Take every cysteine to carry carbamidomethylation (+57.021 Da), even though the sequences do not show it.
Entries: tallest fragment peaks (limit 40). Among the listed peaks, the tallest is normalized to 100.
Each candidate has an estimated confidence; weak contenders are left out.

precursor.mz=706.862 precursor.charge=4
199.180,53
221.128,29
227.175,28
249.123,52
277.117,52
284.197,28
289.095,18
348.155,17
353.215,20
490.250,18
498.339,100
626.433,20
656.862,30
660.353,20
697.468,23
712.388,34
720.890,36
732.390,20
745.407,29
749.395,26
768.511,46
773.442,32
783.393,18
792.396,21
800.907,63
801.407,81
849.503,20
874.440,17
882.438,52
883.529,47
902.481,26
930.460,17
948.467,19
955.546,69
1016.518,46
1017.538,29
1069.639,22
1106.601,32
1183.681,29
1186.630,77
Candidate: FEAASLLSELYCQENSVDAAKPLLR
How sure: confident
Molecular formula: C124H198N32O41S; Calculated monoisotopic mass: 2823.4113 Da; Cleavages seen: 15 of 24; Source protein: MAU2 chromatid cohesion factor homolog (MAU2, Q9Y6X3); Protein positions: 107-131
Fragment annotation: 199.18 [LL-CO internal], 227.18 [LL internal], 249.12 [a_2+], 277.12 [b_2+], 289.10 [CQ internal], 348.16 [b_3+], 498.34 [y_4+], 626.43 [y_5+], 656.86 [y_12++], 697.47 [y_6+], 720.89 [y_13++], 732.39 [b_7+], 768.51 [y_7+], 792.40 [y_14-NH3++], 800.91 [y_14++], 801.41 [b_8-H2O+], 882.44 [y_15++], 883.53 [y_8+], 930.46 [b_9-H2O+], 948.47 [b_9+], 1069.64 [y_10+], 1183.68 [y_11+]

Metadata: The sample is from Homo sapiens. Sample conditions: strain: LoVo. Protein digestion was performed with trypsin. The spectra were recorded with HCD fragmentation.